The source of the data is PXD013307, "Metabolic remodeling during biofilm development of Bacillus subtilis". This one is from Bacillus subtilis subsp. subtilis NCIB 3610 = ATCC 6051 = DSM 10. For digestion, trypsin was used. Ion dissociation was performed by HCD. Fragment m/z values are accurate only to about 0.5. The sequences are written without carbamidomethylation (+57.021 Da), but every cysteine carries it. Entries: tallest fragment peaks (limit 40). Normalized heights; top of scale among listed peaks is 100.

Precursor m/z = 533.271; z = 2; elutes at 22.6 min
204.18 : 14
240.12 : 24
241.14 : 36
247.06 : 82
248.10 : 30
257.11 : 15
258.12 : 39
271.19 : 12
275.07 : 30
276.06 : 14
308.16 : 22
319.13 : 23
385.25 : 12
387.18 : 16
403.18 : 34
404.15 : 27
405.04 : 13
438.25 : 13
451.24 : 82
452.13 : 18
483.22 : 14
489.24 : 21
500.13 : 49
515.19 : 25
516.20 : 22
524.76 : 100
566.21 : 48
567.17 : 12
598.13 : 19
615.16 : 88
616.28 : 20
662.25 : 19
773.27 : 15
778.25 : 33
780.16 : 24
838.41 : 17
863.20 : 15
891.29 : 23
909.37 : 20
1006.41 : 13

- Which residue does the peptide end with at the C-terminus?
  Arginine, written R.

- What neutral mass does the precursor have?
  1064.527 Da; that is (m/z − 1.00728) times 2.

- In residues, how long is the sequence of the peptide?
  Residues: 8.

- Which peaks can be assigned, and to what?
  451.24 is y3 +YIR, 566.21 is y4 +D, 780.16 is y6 +VD, 909.37 is y7 +E, 385.25 is b3 +REV, 500.13 is b4 +D, 615.16 is b5 +D, 308.16 is b5++, 778.25 is b6 +Y, 891.29 is b7 +I, 483.22 is b4-NH3, 598.13 is b5-NH3, 258.12 is a2, 452.13 is y3 isotope, 567.17 is y4 isotope, 616.28 is b5 isotope

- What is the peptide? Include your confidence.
  1) REVDDYIR: 99%

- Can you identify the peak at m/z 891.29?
  m/z 891.29, ion b7, the first 7 residues (REVDDYI), charge 1+.

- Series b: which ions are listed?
  b3, b4, b5, b6 and b7.

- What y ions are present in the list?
  y3, y4, y6 and y7.

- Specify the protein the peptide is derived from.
  Ribonuclease Y (rny, O31774), residues 293 to 300.